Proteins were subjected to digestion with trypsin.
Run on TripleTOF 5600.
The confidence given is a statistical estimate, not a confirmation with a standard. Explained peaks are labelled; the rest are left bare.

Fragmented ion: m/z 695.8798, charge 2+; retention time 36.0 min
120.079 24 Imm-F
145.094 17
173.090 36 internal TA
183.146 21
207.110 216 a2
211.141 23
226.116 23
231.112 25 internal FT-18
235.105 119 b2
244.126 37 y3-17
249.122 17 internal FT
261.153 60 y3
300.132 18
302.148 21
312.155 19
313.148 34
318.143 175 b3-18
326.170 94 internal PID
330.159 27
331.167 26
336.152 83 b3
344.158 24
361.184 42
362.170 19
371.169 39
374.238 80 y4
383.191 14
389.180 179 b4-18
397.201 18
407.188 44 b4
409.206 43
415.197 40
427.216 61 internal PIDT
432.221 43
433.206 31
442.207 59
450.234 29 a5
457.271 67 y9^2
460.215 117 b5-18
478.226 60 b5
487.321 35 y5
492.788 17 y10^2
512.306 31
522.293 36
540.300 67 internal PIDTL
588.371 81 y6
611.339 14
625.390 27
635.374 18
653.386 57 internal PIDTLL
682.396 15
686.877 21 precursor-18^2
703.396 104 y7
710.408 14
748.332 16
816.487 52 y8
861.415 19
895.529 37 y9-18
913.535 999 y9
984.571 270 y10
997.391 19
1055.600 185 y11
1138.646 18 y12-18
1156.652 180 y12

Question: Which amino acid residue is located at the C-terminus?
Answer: Lysine (K)

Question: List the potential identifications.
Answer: SFTAAPIDTLLGGK, probability 99%